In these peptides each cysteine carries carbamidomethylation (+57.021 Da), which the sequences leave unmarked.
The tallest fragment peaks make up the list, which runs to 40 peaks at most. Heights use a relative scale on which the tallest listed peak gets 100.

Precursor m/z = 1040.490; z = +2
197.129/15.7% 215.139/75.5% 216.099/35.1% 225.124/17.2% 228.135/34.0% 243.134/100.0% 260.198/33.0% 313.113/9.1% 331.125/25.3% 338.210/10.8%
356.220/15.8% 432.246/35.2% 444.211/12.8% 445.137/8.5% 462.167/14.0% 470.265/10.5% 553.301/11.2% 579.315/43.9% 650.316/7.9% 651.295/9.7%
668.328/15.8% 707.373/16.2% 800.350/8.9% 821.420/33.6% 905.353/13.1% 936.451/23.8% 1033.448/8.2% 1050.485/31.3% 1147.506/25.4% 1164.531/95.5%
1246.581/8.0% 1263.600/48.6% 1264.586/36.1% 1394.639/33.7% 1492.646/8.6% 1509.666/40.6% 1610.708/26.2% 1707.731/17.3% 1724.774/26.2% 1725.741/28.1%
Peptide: ELINTDMVNNDNQFGDLK
Reliability: 0.99
Runners-up: none close
Modified residues: none
Chemical formula: C87H138N24O33S
Monoisotopic mass: 2078.9579 Da
Measured neutral mass: 2078.965 Da
Stretches of unproven order: E1-L2, G15-D16, L17-K18
Fragment matches:
197.129/15.7% [n/a] 215.139/75.5% [a2] 216.099/35.1% [int. NT] 225.124/17.2% [b2-H2O] 228.135/34.0% [int. IN] 243.134/100.0% [b2] 260.198/33.0% [y2] 313.113/9.1% [int. NTD-H2O] 331.125/25.3% [int. NTD] 338.210/10.8% [b3-H2O]
356.220/15.8% [b3] 432.246/35.2% [y4] 444.211/12.8% [int. INTD] 445.137/8.5% [n/a] 462.167/14.0% [int. NTDM] 470.265/10.5% [b4] 553.301/11.2% [b5-H2O] 579.315/43.9% [y5] 650.316/7.9% [n/a] 651.295/9.7% [n/a]
668.328/15.8% [b6-H2O] 707.373/16.2% [y6] 800.350/8.9% [b7-NH3] 821.420/33.6% [y7] 905.353/13.1% [n/a] 936.451/23.8% [y8] 1033.448/8.2% [n/a] 1050.485/31.3% [y9] 1147.506/25.4% [y10-NH3] 1164.531/95.5% [y10]
1246.581/8.0% [y11-NH3] 1263.600/48.6% [y11] 1264.586/36.1% [n/a] 1394.639/33.7% [y12] 1492.646/8.6% [y13-NH3] 1509.666/40.6% [y13] 1610.708/26.2% [y14] 1707.731/17.3% [y15-NH3] 1724.774/26.2% [y15] 1725.741/28.1% [n/a]

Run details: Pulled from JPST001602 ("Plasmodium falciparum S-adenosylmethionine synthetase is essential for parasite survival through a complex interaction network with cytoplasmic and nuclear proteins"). Sample conditions: organism: Plasmodium falciparum; strain: NF54; extract: streptavidin pull-down of biotinylated proteins; method: nanoLC-MS/MS Orbitrap Exploris 480 DDA positive mode. Protein digestion was performed with trypsin. Spectra were acquired by HCD fragmentation.